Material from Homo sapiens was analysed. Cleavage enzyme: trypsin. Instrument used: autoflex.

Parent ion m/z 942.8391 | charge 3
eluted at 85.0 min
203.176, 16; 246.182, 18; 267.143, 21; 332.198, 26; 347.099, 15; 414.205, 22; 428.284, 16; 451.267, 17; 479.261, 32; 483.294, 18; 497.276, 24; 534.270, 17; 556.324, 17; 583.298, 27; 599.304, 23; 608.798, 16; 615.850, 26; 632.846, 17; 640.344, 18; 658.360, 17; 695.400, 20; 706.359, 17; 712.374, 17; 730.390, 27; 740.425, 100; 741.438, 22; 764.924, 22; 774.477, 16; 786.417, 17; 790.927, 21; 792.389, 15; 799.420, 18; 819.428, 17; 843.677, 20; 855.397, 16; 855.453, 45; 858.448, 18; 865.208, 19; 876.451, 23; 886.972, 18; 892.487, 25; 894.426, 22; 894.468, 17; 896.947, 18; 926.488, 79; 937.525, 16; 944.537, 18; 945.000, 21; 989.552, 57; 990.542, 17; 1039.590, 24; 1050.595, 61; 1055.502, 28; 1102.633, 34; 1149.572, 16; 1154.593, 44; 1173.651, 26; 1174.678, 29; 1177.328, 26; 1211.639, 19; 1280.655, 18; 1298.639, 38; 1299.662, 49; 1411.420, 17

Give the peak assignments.
- y4, 428.284
- y7, 740.425
- y8, 855.453
- y9, 926.488
- y10, 1039.590
- y11, 1154.593
- y12, 1211.639
- y13, 1298.639
- y14++, 706.359
- b3, 332.198
- b4, 479.261
- b8, 819.428
- b9, 876.451
- b10, 989.552
- b11, 1102.633
- b12, 1173.651
- y13-H2O, 1280.655
- b9-H2O, 858.448
- a4, 451.267

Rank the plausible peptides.
AIFFPAATGILAGANISGDLADPQSAIPK
Confidence: 99%

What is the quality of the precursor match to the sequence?
Using the theoretical m/z of 942.8394, one obtains an error of -0.3 ppm.

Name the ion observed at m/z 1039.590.
Ion y10 is the peak at m/z 1039.590: the last 10 residues (LADPQSAIPK), charge 1+.